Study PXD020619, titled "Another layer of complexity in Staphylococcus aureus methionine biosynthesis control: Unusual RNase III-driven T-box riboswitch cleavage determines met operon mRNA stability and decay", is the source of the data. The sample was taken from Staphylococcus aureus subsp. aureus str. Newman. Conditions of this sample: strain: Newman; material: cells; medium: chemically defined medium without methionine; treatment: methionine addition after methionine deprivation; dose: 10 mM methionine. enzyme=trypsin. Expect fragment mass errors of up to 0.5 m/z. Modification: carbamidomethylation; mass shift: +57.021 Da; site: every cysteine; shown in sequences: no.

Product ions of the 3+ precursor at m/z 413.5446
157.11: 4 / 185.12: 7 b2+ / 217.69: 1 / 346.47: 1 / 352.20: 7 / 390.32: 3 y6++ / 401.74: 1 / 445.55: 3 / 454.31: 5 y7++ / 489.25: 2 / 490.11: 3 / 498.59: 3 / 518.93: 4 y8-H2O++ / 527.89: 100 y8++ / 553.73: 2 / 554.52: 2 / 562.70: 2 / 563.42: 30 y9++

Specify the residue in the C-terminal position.
Arginine, R.

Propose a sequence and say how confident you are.
LAFQTEDMKR, very high

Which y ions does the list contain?
y6, y7, y8 and y9.

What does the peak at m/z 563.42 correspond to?
m/z 563.42 is assigned as y9++, that is, the last 9 residues (AFQTEDMKR), charge 2+.

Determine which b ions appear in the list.
b2.

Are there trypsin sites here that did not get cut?
n = 1; after K9.